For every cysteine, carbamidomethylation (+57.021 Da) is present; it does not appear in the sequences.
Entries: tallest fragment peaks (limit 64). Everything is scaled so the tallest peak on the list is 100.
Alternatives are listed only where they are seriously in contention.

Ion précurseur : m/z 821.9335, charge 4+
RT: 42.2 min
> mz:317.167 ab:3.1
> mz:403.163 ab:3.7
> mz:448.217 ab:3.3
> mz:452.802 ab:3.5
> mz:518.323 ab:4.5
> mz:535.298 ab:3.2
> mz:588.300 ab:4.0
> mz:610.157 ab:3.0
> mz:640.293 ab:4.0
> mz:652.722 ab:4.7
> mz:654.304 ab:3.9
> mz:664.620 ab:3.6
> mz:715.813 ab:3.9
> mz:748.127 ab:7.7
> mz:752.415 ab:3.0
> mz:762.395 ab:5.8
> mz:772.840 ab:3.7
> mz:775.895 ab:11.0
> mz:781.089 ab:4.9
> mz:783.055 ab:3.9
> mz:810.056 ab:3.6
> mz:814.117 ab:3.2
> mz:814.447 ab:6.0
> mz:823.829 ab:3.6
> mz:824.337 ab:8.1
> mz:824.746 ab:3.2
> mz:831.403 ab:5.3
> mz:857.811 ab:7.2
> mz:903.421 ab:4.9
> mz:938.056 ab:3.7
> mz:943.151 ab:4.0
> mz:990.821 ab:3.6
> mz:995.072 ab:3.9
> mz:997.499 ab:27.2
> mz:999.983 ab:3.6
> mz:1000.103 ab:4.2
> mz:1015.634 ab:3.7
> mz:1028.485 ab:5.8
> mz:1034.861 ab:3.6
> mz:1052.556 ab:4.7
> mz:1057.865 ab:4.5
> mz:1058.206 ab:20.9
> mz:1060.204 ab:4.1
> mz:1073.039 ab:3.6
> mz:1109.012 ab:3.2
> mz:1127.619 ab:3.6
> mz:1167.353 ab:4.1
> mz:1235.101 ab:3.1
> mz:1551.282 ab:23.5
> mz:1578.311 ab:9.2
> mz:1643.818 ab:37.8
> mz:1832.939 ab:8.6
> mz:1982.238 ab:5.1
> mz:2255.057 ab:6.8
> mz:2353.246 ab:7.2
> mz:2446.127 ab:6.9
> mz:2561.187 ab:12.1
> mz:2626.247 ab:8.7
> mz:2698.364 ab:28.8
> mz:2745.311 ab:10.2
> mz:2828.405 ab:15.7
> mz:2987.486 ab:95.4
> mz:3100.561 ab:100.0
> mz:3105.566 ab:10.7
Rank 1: IAICEEEVSHEDAGKNQILDEHILIPLAK
Match confidence: 0.85
Could also be: none of these (0.15)
Formula: C143H234N38O48S
Error: +8.8 ppm
Bond coverage: 9 of 28
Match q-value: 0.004
Protein match: Sodium/hydrogen exchanger (Fjoh_4708, A5FAS1)
Protein positions: 397-425
Neutral mass: 3283.705 Da
Order not fixed by the main ion series: H10-E21, H22-K29
Annotated peaks:
y8^2+	452.80
y20^2+	1127.62
y21^3+	781.09
y22^3+	814.12
y24	2698.36
y25^3+	943.15
y26	2987.49
y27	3100.56
y27^4+	775.90
y28^3+	1057.87
y9-H2O	1015.63
b11-H2O^2+	640.29
int ICE	403.16
y22^3+ 13C	814.45

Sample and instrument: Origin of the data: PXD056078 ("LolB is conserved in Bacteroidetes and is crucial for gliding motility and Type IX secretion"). The sample was taken from Flavobacterium johnsoniae. Digestion enzyme: trypsin. The spectra were recorded on timsTOF Pro.